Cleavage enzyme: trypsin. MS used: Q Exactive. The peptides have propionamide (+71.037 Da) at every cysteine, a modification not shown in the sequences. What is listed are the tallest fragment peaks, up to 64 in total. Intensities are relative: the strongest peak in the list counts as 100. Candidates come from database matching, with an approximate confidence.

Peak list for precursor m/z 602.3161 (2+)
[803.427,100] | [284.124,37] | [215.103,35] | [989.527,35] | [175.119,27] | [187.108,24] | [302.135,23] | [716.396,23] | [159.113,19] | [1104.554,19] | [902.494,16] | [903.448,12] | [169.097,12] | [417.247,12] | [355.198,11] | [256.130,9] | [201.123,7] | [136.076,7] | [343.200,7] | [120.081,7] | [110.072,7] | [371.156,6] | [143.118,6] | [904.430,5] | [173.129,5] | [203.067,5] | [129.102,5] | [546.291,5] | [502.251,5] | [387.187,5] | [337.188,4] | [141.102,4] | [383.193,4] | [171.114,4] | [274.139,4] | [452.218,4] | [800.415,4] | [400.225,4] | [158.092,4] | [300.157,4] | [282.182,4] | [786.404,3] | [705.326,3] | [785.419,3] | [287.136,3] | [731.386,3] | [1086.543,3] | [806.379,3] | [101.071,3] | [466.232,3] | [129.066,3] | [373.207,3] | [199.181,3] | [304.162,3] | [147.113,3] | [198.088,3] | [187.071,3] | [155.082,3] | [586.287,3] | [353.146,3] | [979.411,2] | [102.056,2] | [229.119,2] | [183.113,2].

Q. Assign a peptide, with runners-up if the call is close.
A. VDSVSLGEIER - 0.99

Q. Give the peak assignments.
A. 102.056: E immonium, 143.118: internal LG-CO, 158.092: y1-NH3, 171.114: internal LG, 173.129: internal SL-CO, 175.119: y1, 183.113: internal SL-H2O, 187.071: internal GE, 187.108: a2, 201.123: internal SL, 203.067: internal DS, 215.103: b2, 274.139: a3, 284.124: b3-H2O, 287.136: y2-NH3, 300.157: internal LGE, 302.135: b3, 304.162: y2, 383.193: b4-H2O, 387.187: internal SLGE, 417.247: y3, 546.291: y4, 586.287: y5-NH3, 716.396: y6, 785.419: y7-H2O, 786.404: y7-NH3, 803.427: y7, 902.494: y8, 989.527: y9, 1086.543: y10-H2O, 1104.554: y10

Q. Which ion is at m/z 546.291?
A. The signal at m/z 546.291 corresponds to y4, namely the last 4 residues (EIER), charge 1+.

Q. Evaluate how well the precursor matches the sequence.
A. The error is +2.8 ppm, given a calculated m/z of 602.3144.

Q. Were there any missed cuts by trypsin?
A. Zero.

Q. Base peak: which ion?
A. It is y7 at m/z 803.427: the last 7 residues (SLGEIER), charge 1+.